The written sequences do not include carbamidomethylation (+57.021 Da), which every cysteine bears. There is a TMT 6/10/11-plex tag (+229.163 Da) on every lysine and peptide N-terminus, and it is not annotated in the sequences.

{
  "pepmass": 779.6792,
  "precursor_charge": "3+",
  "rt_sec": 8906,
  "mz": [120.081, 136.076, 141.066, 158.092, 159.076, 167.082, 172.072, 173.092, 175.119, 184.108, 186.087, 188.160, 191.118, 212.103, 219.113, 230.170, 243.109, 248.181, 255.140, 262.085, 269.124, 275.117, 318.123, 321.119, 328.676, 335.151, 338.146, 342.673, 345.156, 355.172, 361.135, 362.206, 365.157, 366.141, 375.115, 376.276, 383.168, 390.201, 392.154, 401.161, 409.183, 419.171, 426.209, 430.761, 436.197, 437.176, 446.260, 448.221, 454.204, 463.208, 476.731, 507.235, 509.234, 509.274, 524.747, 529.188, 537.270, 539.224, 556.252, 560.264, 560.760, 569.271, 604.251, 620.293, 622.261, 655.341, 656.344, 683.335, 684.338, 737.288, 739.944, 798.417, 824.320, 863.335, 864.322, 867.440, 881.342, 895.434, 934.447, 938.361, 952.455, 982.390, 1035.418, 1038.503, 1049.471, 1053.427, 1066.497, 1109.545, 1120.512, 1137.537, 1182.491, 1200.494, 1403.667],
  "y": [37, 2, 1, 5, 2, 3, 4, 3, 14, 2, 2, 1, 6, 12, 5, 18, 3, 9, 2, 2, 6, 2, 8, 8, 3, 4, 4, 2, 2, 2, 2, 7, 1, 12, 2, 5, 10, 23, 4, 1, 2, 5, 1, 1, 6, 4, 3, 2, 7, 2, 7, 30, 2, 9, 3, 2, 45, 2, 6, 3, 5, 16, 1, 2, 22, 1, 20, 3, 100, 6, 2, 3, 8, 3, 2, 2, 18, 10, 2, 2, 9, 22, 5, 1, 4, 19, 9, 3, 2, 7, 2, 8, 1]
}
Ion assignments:
ion	m/z
y(1) +R	175.12
y(2) +C	335.15
y(3) +T	436.20
y(4) +A	507.24
y(5) +D	622.26
y(6) +D	737.29
y(7) +S	824.32
y(8) +G	881.34
y(9) +T	982.39
y(10) +A	1053.43
y(11) +F	1200.49
b(1) +C	390.20
b(2) +F	537.27
b(3) +F	684.34
b(5) +PN	895.43
b(6) +G	952.46
b(7) +N	1066.50
b(8) +A	1137.54
y(1)-NH3	158.09
y(2)-NH3	318.12
y(3)-NH3	419.17
y(5)-H2O	604.25
y(8)-H2O	863.34
y(8)-NH3	864.32
y(10)-H2O	1035.42
y(11)-H2O	1182.49
b(6)-H2O	934.45
b(7)-NH3	1049.47
b(8)-NH3	1120.51
a(1)	362.21
a(2)	509.27
a(3)	656.34
a(5)	867.44
a(7)	1038.50
a(8)	1109.55
int TG-H2O	141.07
int TG	159.08
int NG	172.07
int AT	173.09
int PN-CO	184.11
int NA	186.09
int AF-CO	191.12
int PN	212.10
int AF	219.11
int GNA	243.11
int TC	262.09
int PNG	269.12
int TGSD	361.14
int GSDD	375.12
int PNGN	383.17
int PNGNA	454.20
imm(F)	120.08
tag ion	230.17
Match: CFFPNGNAFATGSDDATCR
Confidence in the match: 99%
Not ruled out: -
Modified residues: only the fixed ones
Chemical formula: C96[13C]4H146N27[15N]O33S2
Calculated monoisotopic mass: 2336.0153 Da
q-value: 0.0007
Species: Homo sapiens
Precursor neutral mass: 2336.016 Da

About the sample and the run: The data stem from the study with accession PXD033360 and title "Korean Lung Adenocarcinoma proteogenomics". Organism: Homo sapiens. Conditions of this sample: material: lung tissue; clinical group: never-smoker lung adenocarcinoma without EGFR or ALK alteration; extract: tryptic peptides, high-pH reversed-phase fraction, global proteome; fraction: 5. The peptides come from proteins digested with trypsin. Peptides were fragmented with HCD and the spectra were recorded on Q Exactive.